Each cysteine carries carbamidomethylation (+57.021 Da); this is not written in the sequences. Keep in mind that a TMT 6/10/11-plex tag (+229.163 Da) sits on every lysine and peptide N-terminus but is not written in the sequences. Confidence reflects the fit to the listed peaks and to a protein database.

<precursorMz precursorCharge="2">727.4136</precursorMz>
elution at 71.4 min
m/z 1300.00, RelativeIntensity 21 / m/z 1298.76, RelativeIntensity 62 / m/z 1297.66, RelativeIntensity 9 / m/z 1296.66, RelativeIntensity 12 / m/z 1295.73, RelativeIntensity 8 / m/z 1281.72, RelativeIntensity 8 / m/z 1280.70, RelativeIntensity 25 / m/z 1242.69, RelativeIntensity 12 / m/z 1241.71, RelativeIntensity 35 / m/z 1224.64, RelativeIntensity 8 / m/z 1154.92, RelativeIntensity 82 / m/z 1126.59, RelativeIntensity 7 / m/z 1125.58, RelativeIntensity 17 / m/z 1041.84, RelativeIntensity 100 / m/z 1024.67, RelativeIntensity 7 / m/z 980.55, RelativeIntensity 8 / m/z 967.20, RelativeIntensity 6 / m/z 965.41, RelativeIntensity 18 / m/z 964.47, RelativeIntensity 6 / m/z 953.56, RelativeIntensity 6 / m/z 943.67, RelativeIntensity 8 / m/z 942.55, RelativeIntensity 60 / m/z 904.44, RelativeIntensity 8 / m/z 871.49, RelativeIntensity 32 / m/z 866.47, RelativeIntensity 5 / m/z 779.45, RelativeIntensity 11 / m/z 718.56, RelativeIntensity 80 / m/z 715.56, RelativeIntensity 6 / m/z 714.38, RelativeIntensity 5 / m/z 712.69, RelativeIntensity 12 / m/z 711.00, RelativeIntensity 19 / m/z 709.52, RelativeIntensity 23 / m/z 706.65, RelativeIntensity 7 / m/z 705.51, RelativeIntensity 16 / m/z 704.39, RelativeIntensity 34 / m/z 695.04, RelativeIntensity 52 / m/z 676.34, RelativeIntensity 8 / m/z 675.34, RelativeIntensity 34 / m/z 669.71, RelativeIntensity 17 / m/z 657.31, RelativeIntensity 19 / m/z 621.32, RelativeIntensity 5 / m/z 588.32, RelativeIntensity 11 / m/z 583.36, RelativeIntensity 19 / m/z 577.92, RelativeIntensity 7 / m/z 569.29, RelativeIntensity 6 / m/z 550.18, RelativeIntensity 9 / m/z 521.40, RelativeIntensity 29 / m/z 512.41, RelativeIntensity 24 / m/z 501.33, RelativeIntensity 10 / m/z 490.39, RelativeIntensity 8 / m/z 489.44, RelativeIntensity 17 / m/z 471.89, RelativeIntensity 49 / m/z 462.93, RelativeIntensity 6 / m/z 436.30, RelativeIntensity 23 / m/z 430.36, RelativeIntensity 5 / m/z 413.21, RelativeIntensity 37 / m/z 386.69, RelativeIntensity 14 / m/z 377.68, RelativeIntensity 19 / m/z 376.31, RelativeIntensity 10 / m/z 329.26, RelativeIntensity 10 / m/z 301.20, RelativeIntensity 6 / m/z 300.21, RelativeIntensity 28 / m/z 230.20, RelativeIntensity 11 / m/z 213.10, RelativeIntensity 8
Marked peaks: 213.10 is y2 +GH, 300.21 is y3 +S, 413.21 is y4 +L, 512.41 is y5 +V, 583.36 is y6 +A, 779.45 is y8 +PV, 866.47 is y9 +S, 953.56 is y10 +S, 1125.58 is y12 +TA, 329.26 is b1 +V, 430.36 is b2 +T, 501.33 is b3 +A, 588.32 is b4 +S, 675.34 is b5 +S, 871.49 is b7 +PV, 942.55 is b8 +A, 1241.71 is b11 +VLS, 1298.76 is b12 +G, 657.31 is b5-H2O, 1280.70 is b12-H2O, 718.56 is precursor-H2O^2, 676.34 is b5 13C, 943.67 is b8 13C, 1126.59 is y12 13C, 1242.69 is b11 13C, 1281.72 is b12-H2O 13C
Putative IDs:
#1 VTASSPVAVLSGH	99%
Molecular formula: C61[13C]4H109N16[15N]O20; Calculated monoisotopic mass: 1452.8139 Da; Protein: IgGFc-binding protein (FCGBP, Q9Y6R7); Protein's organism: Homo sapiens; Measured neutral mass: 1452.813 Da

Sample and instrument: Biological source: Homo sapiens. Conditions of this sample: material: bronchoalveolar lavage fluid supernatant; mixed groups: active TB pretreatment and end of treatment in one TMT set; extract: albumin and IgG depleted, C18 StageTip fractionated peptides; fraction: fraction 5. The proteins had been digested by trypsin. Instrument: Orbitrap Fusion Lumos, CID. Fragment tolerance: 0.5 m/z.